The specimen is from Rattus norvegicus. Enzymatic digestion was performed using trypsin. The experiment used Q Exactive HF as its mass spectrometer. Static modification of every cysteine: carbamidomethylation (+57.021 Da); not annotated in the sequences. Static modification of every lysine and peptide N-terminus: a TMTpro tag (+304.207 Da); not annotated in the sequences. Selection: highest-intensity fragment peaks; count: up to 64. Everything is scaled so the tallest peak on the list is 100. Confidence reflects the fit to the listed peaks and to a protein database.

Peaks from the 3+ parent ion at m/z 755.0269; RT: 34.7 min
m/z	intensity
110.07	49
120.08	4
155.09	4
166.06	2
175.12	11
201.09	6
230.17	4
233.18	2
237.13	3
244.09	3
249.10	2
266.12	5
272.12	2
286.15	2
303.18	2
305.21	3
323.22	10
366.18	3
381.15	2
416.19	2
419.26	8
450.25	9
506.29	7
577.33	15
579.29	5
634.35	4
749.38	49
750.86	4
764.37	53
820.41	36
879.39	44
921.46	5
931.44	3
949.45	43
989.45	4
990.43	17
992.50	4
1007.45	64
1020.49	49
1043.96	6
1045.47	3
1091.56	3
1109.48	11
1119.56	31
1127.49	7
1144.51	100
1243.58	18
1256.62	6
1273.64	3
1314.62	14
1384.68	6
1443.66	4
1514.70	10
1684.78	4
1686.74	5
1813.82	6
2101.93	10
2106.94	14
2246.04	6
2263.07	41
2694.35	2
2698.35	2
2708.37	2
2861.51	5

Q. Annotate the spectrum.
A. 175.12 (y1 +R) | 303.18 (y2 +Q) | 450.25 (y3 +F) | 579.29 (y4 +E) | 764.37 (y6 +GQ) | 879.39 (y7 +D) | 1007.45 (y8 +Q) | 1144.51 (y9 +H) | 1243.58 (y10 +V) | 1314.62 (y11 +A) | 1443.66 (y12 +E) | 1514.70 (y13 +A) | 1686.74 (y15 +GD) | 419.26 (b1 +N) | 506.29 (b2 +S) | 577.33 (b3 +A) | 634.35 (b4 +G) | 749.38 (b5 +D) | 820.41 (b6 +A) | 949.45 (b7 +E) | 1020.49 (b8 +A) | 1119.56 (b9 +V) | 1256.62 (b10 +H) | 1384.68 (b11 +Q) | 1684.78 (b14 +DGQ) | 1813.82 (b15 +E) | 286.15 (y2-NH3) | 989.45 (y8-H2O) | 990.43 (y8-NH3) | 1127.49 (y9-NH3) | 931.44 (b7-H2O) | 921.46 (a7) | 992.50 (a8) | 1091.56 (a9) | 2263.07 (precursor) | 201.09 (int AE) | 237.13 (int VH) | 244.09 (int QD) | 266.12 (int HQ) | 272.12 (int AEA) | 381.15 (int HQD) | 110.07 (imm(H)) | 120.08 (imm(F)) | 305.21 (whole tag)

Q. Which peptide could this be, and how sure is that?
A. NSAGDAEAVHQDGQEFQR (confidence 99%)

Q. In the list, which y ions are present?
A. y1, y2, y3, y4, y6, y7, y8, y9, y10, y11, y12, y13 and y15.

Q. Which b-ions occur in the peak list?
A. b1, b2, b3, b4, b5, b6, b7, b8, b9, b10, b11, b14 and b15.

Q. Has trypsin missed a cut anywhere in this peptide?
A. The peptide contains none.

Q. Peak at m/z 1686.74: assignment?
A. The signal at m/z 1686.74 corresponds to y15, namely the last 15 residues (GDAEAVHQDGQEFQR), charge 1+.